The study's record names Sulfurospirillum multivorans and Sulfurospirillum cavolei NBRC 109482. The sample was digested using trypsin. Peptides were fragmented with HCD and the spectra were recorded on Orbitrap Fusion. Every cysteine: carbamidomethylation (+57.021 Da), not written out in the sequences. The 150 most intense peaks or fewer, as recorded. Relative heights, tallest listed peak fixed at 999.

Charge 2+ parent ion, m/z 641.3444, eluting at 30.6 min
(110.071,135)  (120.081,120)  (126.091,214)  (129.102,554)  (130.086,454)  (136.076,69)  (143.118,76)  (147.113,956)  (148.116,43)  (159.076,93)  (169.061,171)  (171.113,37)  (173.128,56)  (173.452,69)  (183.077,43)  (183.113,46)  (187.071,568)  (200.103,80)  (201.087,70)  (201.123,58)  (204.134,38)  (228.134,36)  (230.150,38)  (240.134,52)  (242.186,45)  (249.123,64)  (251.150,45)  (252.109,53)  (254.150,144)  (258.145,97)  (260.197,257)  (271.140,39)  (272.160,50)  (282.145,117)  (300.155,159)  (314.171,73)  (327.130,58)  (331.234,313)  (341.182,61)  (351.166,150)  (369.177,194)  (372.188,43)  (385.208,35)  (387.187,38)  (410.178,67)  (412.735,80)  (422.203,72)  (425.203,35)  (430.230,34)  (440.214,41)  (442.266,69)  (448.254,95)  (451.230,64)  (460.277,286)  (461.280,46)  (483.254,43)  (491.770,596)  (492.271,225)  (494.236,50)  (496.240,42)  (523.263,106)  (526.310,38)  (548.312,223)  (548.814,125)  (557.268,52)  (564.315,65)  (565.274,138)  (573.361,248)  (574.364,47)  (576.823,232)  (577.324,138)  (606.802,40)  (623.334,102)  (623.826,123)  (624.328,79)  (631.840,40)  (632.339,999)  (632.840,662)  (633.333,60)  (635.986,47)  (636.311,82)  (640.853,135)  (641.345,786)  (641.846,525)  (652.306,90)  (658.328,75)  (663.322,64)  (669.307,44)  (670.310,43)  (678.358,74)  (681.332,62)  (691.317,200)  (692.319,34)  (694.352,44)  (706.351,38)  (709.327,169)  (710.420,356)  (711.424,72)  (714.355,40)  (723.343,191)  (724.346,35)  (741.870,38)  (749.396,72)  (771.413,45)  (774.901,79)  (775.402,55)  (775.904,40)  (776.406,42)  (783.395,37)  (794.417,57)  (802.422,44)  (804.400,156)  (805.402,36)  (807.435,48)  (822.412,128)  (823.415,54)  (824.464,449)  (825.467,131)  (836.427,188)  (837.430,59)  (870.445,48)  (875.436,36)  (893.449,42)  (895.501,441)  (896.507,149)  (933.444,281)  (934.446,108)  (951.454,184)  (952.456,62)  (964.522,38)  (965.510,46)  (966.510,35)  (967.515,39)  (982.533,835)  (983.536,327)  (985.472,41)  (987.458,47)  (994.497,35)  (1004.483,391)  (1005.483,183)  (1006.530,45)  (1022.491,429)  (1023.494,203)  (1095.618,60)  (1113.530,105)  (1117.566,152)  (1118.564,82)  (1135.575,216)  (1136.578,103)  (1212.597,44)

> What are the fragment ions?
147.113 y1+, 260.197 y2+, 331.234 y3+, 460.277 y4+, 573.361 y5+, 710.420 y6+, 824.464 y7+, 412.735 y7++, 895.501 y8+, 448.254 y8++, 982.533 y9+, 491.770 y9++, 1095.618 y10+, 548.312 y10++, 576.823 y11++, 187.071 b2+, 300.155 b3+, 387.187 b4+, 709.327 b7+, 822.412 b8+, 951.454 b9+, 1022.491 b10+, 1135.575 b11+, 129.102 y1-H2O+, 130.086 y1-NH3+, 242.186 y2-H2O+, 442.266 y4-H2O+, 807.435 y7-NH3+, 964.522 y9-H2O+, 965.510 y9-NH3+, 483.254 y9-NH3++, 169.061 b2-H2O+, 282.145 b3-H2O+, 369.177 b4-H2O+, 440.214 b5-H2O+, 691.317 b7-H2O+, 804.400 b8-H2O+, 933.444 b9-H2O+, 1004.483 b10-H2O+, 1117.566 b11-H2O+, 159.076 a2+, 272.160 a3+, 681.332 a7+, 794.417 a8+, 994.497 a10+, 632.339 precursor-H2O++, 641.345 precursor++, 143.118 internal-GL-CO, 171.113 internal-GL, 173.128 internal-LS-CO, 183.077 internal-EA-H2O, 183.113 internal-LS-H2O, 201.087 internal-EA, 201.123 internal-LS, 240.134 internal-GLS-H2O, 251.150 internal-HI, 252.109 internal-NH, 258.145 internal-GLS, 314.171 internal-IEA, 410.178 internal-SANH, 451.230 internal-HIEA, 494.236 internal-NHIE, 110.071 imm. H, 148.116 y1+ 13C, 461.280 y4+ 13C, 492.271 y9++ 13C, 548.814 y10++ 13C, 574.364 y5+ 13C, 577.324 y11++ 13C, 632.840 precursor-H2O++ 13C, 641.846 precursor++ 13C, 692.319 b7-H2O+ 13C, 711.424 y6+ 13C, 805.402 b8-H2O+ 13C, 823.415 b8+ 13C, 825.467 y7+ 13C, 896.507 y8+ 13C, 934.446 b9-H2O+ 13C, 952.456 b9+ 13C, 966.510 y9-NH3+ 13C, 967.515 y9-NH3+ 13C2, 983.536 y9+ 13C, 1005.483 b10-H2O+ 13C, 1023.494 b10+ 13C, 1118.564 b11-H2O+ 13C, 1136.578 b11+ 13C

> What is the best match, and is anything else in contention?
EGLSANHIEAIK [0.99]

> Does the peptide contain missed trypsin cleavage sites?
The peptide contains none.